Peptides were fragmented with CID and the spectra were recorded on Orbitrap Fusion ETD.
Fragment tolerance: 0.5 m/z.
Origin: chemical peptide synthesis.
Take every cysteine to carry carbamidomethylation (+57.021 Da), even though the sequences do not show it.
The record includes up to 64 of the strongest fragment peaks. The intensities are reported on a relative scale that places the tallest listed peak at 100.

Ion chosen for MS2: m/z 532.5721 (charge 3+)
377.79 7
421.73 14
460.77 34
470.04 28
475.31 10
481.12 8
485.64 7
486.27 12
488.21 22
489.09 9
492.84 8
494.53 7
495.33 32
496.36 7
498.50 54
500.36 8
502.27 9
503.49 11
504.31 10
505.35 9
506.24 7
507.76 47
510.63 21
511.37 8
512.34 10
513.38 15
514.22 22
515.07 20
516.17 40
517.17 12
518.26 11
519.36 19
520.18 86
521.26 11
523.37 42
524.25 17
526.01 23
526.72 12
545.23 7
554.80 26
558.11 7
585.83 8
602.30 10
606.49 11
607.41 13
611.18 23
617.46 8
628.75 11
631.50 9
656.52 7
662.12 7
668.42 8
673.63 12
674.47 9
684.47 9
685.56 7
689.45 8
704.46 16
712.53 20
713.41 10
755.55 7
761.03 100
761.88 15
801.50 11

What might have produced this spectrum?
DKEDPQEM(ox)PHSPLG
Reliability: confident, 99%

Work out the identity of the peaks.
377.79 [y7(2+)], 421.73 [b7(2+)], 488.21 [b4], 489.09 [b4 isotope], 495.33 [b8(2+)], 507.76 [b13(3+)], 554.80 [y10(2+)], 607.41 [y6], 704.46 [b12(2+)], 761.03 [b13(2+)]

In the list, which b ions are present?
b4, b7, b8, b12 and b13.

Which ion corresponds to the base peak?
m/z 761.03 represents b13(2+), namely the first 13 residues (DKEDPQEMPHSPL), charge 2+.

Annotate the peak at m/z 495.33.
That's b8(2+) at m/z 495.33, in other words the first 8 residues (DKEDPQEM), charge 2+.